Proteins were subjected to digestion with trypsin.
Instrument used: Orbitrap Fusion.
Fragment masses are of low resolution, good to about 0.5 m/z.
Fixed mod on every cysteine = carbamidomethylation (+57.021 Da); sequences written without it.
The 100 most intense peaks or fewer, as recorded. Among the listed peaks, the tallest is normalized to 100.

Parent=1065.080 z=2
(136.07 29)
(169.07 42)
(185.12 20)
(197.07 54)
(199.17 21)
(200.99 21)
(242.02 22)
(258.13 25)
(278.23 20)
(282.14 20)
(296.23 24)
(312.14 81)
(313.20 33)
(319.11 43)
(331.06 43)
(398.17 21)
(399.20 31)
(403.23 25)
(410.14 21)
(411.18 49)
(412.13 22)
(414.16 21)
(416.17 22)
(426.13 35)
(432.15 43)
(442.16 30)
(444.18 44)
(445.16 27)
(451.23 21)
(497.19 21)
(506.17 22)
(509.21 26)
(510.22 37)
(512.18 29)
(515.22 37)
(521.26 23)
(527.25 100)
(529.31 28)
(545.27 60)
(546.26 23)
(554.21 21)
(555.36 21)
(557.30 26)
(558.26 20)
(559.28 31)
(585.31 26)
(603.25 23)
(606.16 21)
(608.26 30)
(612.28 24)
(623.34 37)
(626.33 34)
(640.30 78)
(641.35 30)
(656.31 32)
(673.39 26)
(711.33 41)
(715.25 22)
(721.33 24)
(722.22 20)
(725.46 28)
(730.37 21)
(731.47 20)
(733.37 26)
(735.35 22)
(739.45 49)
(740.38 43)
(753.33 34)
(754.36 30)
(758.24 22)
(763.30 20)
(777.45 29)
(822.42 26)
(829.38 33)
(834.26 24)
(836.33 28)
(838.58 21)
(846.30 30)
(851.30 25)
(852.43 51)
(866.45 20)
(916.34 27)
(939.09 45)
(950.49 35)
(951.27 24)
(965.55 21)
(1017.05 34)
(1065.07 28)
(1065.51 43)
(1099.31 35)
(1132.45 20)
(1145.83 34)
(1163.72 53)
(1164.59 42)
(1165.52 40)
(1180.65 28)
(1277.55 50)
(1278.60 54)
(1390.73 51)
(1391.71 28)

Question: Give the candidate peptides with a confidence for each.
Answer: VPVDSQLILVDNYQLIGDK (0.99)

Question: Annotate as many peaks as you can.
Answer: {"319.11": "y3", "432.15": "y4", "545.27": "y5", "673.39": "y6", "836.33": "y7", "950.49": "y8", "1164.59": "y10", "1277.55": "y11", "1390.73": "y12", "197.07": "b2", "296.23": "b3", "411.18": "b4", "626.33": "b6", "739.45": "b7", "852.43": "b8", "965.55": "b9", "414.16": "y4-H2O", "278.23": "b3-H2O", "608.26": "b6-H2O", "721.33": "b7-H2O", "169.07": "a2", "711.33": "a7", "136.07": "imm Y", "546.26": "y5 M+1", "1391.71": "y12 M+1"}

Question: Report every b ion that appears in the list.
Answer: b2, b3, b4, b6, b7, b8 and b9.

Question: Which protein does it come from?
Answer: Uncharacterized protein (Tery_3483, Q10YV1), residues 201 to 219.